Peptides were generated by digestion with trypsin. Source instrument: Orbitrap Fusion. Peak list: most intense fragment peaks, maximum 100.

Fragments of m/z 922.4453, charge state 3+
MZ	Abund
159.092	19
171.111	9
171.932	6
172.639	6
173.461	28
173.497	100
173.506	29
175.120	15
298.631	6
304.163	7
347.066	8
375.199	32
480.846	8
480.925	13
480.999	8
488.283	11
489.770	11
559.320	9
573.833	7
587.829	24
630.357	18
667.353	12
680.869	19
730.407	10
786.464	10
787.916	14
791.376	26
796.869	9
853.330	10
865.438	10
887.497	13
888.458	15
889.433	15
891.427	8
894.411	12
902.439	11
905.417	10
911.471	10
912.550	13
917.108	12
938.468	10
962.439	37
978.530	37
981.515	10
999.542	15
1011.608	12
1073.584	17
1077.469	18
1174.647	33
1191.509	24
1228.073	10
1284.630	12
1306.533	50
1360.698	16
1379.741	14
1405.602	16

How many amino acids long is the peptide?
Residue count: 25.

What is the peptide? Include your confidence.
1. TPLSDTLHLPVWVDNDGNC[+58.0055]AALAER	99%

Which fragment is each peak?
1306.533 [y12]; 962.439 [y9]; 978.530 [b9]; 1174.647 [b11]; 375.199 [y3]; 791.376 [y7]; 587.829 [b11++]; 1191.509 [y11]; 680.869 [b12++]; 159.092 [W immonium]; 1077.469 [y10]; 630.357 [y6]; 1405.602 [y13]; 175.120 [y1]; 787.916 [b14++]; 894.411 [y16++]; 902.439 [b16++]; 489.770 [b9++]; 488.283 [y4]; 730.407 [b13++]; 905.417 [y8]; 865.438 [b8]; 559.320 [y5]; 171.111 [a2]; 304.163 [y2]

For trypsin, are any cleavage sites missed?
Zero.